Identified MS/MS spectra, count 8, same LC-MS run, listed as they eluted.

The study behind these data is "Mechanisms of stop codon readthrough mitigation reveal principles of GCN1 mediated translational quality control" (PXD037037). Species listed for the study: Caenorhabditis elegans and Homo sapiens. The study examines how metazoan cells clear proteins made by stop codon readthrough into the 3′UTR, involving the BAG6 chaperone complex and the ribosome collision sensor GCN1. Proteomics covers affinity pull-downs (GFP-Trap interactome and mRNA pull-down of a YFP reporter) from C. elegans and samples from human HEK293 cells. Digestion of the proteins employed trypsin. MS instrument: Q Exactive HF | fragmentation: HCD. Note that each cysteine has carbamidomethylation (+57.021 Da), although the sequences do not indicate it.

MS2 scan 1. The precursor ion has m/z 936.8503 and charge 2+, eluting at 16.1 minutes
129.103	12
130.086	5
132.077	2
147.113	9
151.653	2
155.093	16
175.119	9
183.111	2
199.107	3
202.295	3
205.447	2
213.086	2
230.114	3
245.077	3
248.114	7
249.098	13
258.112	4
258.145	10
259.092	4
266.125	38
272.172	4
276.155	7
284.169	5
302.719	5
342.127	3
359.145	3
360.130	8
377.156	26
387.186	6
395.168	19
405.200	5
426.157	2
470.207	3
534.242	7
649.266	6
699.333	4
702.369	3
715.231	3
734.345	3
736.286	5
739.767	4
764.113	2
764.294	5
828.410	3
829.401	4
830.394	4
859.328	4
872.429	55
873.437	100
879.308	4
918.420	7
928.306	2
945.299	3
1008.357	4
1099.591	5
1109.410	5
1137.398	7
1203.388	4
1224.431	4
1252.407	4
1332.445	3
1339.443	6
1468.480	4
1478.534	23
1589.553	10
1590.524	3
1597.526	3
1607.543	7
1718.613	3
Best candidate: HQEPEDEEDDDEEEK (0.99)
Molecular formula: C73H105N19O39; Precursor neutral mass: 1871.686 Da
Fragment assignments: 129.103 is y1-H2O, 130.086 is y1-NH3, 147.113 is y1, 245.077 is int ED, 248.114 is b2-H2O, 249.098 is b2-NH3, 258.145 is y2-H2O, 259.092 is int EE, 266.125 is b2, 276.155 is y2, 342.127 is int PED, 377.156 is b3-H2O, 387.186 is y3-H2O, 395.168 is b3, 405.200 is y3, 534.242 is y4, 649.266 is y5, 736.286 is b6, 739.767 is y12^2+, 764.294 is y6, 859.328 is y14-H2O^2+, 879.308 is y7, 1008.357 is y8, 1109.410 is b9, 1137.398 is y9, 1224.431 is b10, 1339.443 is b11, 1468.480 is b12, 1478.534 is y12, 1589.553 is y13-H2O, 1590.524 is y13-NH3, 1597.526 is b13, 1607.543 is y13, 1718.613 is y14-NH3

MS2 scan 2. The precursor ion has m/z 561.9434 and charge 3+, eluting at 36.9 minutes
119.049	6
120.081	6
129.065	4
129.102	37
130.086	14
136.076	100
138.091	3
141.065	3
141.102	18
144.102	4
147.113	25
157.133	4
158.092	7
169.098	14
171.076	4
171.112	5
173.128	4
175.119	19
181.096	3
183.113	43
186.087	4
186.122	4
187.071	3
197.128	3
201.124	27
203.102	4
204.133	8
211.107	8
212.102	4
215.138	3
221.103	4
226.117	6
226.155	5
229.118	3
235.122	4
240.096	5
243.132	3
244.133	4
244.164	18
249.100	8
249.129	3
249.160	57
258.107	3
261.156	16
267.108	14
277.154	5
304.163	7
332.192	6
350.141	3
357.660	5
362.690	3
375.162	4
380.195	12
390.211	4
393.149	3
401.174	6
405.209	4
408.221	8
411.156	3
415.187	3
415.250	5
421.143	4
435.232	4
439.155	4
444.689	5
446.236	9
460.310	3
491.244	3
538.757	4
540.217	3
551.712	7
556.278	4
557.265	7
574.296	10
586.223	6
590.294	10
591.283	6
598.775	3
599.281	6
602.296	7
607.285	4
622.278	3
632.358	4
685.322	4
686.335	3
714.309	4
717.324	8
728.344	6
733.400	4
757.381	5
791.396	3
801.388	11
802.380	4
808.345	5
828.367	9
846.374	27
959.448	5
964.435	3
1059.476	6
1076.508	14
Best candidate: EVLEHPNYQQNANK (0.99)
Molecular formula: C72H110N22O25; Precursor neutral mass: 1682.808 Da
Fragment assignments: 129.102 is y1-H2O, 130.086 is y1-NH3, 136.076 is Y immonium, 147.113 is y1, 201.124 is a2, 211.107 is b2-H2O, 229.118 is b2, 244.133 is y2-NH3, 261.156 is y2, 332.192 is y3, 446.236 is y4, 538.757 is y9^2+, 557.265 is y5-NH3, 574.296 is y5, 590.294 is b5-H2O, 598.775 is y10-NH3^2+, 607.285 is y10^2+, 685.322 is y6-NH3, 728.344 is y12^2+, 801.388 is b7-H2O, 802.380 is b7-NH3, 964.435 is b8-H2O, 1059.476 is y9-NH3, 1076.508 is y9

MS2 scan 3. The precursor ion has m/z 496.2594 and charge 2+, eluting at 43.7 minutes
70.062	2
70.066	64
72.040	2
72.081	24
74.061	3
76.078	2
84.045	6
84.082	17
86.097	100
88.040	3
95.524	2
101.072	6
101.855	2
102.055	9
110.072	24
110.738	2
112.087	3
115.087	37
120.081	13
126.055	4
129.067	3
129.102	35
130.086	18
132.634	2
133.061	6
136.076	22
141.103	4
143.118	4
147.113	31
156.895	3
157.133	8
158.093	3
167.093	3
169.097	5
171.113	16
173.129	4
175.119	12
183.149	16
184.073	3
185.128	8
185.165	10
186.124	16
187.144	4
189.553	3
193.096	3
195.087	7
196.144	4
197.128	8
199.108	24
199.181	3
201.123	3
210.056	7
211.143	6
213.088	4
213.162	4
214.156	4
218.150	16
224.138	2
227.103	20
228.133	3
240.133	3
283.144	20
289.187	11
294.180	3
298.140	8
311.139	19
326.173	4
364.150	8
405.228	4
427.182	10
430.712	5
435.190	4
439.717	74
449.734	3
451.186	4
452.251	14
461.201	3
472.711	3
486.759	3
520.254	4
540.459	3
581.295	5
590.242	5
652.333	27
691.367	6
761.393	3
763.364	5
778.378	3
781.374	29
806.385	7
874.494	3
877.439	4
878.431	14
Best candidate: LPEAEYAAK (0.99)
Molecular formula: C45H70N10O15; Precursor neutral mass: 990.504 Da
Fragment assignments: 70.066 is P immonium, 84.045 is E-H2O immonium, 84.082 is K-NH3 immonium, 86.097 is L/I immonium, 102.055 is E immonium, 129.102 is y1-H2O, 130.086 is y1-NH3, 136.076 is Y immonium, 147.113 is y1, 183.149 is a2, 199.108 is int PE-CO, 201.123 is y2-NH3, 211.143 is b2, 218.150 is y2, 227.103 is int PE, 289.187 is y3, 298.140 is int PEA, 364.150 is int AEY, 427.182 is int PEAE, 430.712 is y8-H2O^2+, 435.190 is int AEYA, 439.717 is y8^2+, 452.251 is y4, 581.295 is y5, 590.242 is int PEAEY, 652.333 is y6, 763.364 is y7-H2O, 781.374 is y7, 878.431 is y8

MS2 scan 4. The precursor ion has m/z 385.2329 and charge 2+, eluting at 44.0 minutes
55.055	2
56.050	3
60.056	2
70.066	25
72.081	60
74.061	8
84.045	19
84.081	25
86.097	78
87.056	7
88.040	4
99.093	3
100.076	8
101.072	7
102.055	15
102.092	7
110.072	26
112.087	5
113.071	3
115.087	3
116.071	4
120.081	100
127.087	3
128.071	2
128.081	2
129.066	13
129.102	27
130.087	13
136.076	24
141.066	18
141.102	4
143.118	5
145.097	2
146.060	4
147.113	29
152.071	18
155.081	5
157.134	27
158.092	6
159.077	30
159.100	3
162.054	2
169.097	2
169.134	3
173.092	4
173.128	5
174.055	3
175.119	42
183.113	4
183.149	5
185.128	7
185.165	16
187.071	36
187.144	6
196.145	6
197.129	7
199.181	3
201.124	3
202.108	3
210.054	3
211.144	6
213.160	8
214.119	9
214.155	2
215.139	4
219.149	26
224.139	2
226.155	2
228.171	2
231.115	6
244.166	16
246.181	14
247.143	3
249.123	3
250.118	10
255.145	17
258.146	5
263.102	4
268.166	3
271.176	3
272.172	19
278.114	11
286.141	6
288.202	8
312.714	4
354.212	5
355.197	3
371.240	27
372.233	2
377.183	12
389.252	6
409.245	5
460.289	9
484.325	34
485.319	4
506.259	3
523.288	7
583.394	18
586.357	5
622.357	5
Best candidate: GEVIVPR (0.90)
Molecular formula: C34H60N10O10; Precursor neutral mass: 768.451 Da
Fragment assignments: 70.066 is P immonium, 72.081 is V immonium, 84.045 is E-H2O immonium, 86.097 is L/I immonium, 102.055 is E immonium, 112.087 is R-NH3 immonium, 158.092 is y1-NH3, 159.077 is a2, 175.119 is y1, 187.071 is b2, 255.145 is y2-NH3, 258.146 is a3, 272.172 is y2, 286.141 is b3, 354.212 is y3-NH3, 371.240 is y3, 484.325 is y4, 583.394 is y5

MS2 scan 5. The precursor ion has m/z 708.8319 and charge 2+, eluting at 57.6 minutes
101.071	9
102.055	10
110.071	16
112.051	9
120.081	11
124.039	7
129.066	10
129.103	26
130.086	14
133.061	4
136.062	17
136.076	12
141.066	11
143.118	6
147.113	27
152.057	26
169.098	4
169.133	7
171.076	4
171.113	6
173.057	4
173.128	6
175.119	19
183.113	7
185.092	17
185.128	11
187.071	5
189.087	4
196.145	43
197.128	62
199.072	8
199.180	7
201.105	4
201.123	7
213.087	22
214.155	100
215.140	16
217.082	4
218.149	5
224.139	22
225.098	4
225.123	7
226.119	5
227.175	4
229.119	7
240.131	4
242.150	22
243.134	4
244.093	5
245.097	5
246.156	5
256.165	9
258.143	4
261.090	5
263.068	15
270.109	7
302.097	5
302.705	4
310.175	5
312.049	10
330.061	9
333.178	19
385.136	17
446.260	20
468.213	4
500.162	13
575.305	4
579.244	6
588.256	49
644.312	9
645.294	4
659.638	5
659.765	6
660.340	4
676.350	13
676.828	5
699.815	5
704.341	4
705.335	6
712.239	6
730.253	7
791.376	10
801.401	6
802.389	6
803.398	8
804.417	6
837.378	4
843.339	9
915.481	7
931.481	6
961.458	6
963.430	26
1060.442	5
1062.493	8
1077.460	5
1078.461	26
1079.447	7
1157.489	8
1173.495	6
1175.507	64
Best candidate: QLPDGDDTEIGEK (0.99)
Molecular formula: C58H93N15O26; Precursor neutral mass: 1415.649 Da
Fragment assignments: 101.071 is a1, 102.055 is E immonium, 129.103 is y1-H2O, 130.086 is y1-NH3, 147.113 is y1, 214.155 is a2, 224.139 is b2-H2O, 225.123 is b2-NH3, 242.150 is b2, 258.143 is y2-H2O, 270.109 is int PDG, 333.178 is y3, 385.136 is int PDGD, 446.260 is y4, 500.162 is int PDGDD, 575.305 is y5, 579.244 is y11-H2O^2+, 588.256 is y11^2+, 676.350 is y6, 699.815 is p-H2O^2+, 791.376 is y7, 963.430 is y9, 1060.442 is y10-H2O, 1078.461 is y10, 1157.489 is y11-H2O, 1175.507 is y11

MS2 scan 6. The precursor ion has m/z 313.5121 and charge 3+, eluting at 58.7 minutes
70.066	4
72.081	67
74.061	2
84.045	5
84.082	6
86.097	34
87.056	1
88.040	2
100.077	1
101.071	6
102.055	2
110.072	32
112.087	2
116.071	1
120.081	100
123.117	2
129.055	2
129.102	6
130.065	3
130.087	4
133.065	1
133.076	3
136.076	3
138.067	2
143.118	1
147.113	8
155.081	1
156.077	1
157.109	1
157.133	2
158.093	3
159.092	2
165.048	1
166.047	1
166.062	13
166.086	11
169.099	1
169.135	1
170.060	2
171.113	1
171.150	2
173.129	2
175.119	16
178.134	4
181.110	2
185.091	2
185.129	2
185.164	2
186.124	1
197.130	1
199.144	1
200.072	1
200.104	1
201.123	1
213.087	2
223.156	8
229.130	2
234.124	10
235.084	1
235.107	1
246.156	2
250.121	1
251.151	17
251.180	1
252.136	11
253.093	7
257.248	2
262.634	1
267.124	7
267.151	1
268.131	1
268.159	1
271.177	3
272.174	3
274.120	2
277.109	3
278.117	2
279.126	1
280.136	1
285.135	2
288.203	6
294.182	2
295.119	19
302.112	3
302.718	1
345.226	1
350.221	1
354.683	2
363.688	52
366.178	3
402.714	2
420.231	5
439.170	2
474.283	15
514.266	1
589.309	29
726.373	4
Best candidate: VLHDWIR (0.99)
Molecular formula: C44H67N13O10; Precursor neutral mass: 937.514 Da
Fragment assignments: 72.081 is V immonium, 86.097 is L/I immonium, 88.040 is D immonium, 110.072 is H immonium, 112.087 is R-NH3 immonium, 157.109 is y1-H2O, 158.093 is y1-NH3, 159.092 is W immonium, 175.119 is y1, 185.164 is a2, 223.156 is int LH-CO, 229.130 is y3-NH3^2+, 251.151 is int LH, 253.093 is int HD, 271.177 is y2-NH3, 274.120 is int DW-CO, 288.203 is y2, 302.112 is int DW, 350.221 is b3, 354.683 is y5-H2O^2+, 363.688 is y5^2+, 366.178 is int LHD, 420.231 is y6^2+, 439.170 is int HDW, 474.283 is y3, 589.309 is y4, 726.373 is y5

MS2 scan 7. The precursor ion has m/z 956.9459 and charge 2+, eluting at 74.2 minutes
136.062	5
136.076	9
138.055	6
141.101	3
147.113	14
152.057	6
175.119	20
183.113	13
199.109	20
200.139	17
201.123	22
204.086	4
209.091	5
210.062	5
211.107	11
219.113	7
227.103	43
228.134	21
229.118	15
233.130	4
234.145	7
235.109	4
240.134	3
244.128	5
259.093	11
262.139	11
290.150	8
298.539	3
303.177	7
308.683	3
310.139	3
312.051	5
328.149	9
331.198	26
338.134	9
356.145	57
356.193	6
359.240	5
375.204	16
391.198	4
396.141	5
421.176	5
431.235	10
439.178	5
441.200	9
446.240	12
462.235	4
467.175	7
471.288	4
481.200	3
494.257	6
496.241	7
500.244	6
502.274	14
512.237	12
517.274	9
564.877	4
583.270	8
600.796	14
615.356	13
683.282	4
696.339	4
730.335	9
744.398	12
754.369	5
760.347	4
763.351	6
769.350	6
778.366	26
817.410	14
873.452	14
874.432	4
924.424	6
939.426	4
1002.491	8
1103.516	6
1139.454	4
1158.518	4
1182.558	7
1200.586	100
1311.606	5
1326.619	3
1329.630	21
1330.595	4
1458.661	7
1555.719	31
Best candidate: EVEPEEPTEEELAQQR (0.99)
Molecular formula: C79H125N21O34; Precursor neutral mass: 1911.877 Da
Fragment assignments: 175.119 is y1, 201.123 is a2, 211.107 is b2-H2O, 229.118 is b2, 303.177 is y2, 310.139 is int EPT-H2O, 328.149 is int EPT, 338.134 is int EPE-H2O, 356.145 is int EPE, 431.235 is y3, 502.274 is y4, 600.796 is y10^2+, 615.356 is y5, 744.398 is y6, 769.350 is y13-H2O^2+, 778.366 is y13^2+, 873.452 is y7, 1002.491 is y8, 1200.586 is y10, 1311.606 is y11-H2O, 1329.630 is y11, 1458.661 is y12, 1555.719 is y13

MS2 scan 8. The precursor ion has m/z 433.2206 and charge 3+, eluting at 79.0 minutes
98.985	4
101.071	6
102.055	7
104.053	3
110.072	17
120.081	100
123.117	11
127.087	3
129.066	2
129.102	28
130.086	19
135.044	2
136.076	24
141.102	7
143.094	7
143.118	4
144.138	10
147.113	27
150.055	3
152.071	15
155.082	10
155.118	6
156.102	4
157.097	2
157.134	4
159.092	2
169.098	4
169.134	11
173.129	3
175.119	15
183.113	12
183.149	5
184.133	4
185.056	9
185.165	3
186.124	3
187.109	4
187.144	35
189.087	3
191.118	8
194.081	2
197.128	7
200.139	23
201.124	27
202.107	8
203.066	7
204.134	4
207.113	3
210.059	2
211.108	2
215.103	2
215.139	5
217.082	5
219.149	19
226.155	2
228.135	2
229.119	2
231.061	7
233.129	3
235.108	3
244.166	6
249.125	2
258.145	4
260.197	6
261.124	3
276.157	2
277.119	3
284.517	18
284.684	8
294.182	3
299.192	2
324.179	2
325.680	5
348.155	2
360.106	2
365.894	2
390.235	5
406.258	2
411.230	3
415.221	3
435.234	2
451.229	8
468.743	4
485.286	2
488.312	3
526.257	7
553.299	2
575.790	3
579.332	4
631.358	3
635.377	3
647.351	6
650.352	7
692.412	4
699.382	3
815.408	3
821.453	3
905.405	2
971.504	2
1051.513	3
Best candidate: FVDDEIRFEK (0.99)
Molecular formula: C59H88N14O19; Precursor neutral mass: 1296.640 Da
Fragment assignments: 102.055 is E immonium, 120.081 is F immonium, 129.102 is y1-H2O, 130.086 is y1-NH3, 147.113 is y1, 219.149 is a2, 258.145 is y2-H2O, 276.157 is y2, 360.106 is int DDE, 411.230 is y6^2+, 468.743 is y7^2+, 526.257 is y8^2+, 575.790 is y9^2+, 579.332 is y4, 692.412 is y5, 821.453 is y6, 1051.513 is y8